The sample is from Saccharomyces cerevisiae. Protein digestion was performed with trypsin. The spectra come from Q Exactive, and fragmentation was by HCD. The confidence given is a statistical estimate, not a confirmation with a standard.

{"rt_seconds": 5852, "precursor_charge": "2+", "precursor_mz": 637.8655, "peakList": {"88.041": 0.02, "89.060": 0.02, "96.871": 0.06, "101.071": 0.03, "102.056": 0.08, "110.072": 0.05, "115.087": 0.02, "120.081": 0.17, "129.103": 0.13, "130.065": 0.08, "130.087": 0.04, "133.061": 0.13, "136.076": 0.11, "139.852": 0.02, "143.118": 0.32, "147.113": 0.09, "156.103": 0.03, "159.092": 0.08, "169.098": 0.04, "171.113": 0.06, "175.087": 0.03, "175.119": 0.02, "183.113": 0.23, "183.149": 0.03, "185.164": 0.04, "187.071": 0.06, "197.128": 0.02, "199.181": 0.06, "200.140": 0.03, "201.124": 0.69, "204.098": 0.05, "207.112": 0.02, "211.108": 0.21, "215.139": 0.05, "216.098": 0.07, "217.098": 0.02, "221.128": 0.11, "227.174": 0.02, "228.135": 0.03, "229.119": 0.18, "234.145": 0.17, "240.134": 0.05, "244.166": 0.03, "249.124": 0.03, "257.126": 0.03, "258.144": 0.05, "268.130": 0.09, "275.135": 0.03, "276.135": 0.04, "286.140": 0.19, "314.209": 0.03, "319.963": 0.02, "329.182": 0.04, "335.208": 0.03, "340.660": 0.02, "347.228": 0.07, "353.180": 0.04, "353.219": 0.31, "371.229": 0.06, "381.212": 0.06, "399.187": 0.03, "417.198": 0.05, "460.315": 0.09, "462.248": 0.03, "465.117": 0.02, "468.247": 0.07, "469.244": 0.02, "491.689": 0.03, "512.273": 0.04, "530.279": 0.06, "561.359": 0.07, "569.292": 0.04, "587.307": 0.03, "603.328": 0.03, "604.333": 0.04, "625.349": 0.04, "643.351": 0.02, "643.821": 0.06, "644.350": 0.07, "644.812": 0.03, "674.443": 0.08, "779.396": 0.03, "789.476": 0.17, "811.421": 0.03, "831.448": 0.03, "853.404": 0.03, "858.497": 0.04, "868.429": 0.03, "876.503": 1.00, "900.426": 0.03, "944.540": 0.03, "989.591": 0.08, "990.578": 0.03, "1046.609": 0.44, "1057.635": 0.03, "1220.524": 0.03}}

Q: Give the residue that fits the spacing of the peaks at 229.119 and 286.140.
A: Peak-to-peak difference 57.021; matches glycine (G), residue mass 57.021.

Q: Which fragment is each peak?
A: y1 (147.11) | y2 (234.15) | y3 (347.23) | y4 (460.32) | y5 (561.36) | y6 (674.44) | y7 (789.48) | y8 (876.50) | y9 (989.59) | y10 (1046.61) | b2 (229.12) | b3 (286.14) | y1-H2O (129.10) | y1-NH3 (130.09) | y8-H2O (858.50) | b2-H2O (211.11) | b3-H2O (268.13) | b4-H2O (381.21) | b5-H2O (468.25) | a1 (102.06) | a2 (201.12) | a3 (258.14) | int. GI-CO (143.12) | int. GI (171.11) | int. LT-H2O (197.13) | int. LL-CO (199.18) | int. LT (215.14) | int. LL (227.17) | int. LLS (314.21) | int. SDLT (417.20) | immonium D (88.04)

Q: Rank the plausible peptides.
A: EVGISDLTLLSK
Conf.: 99%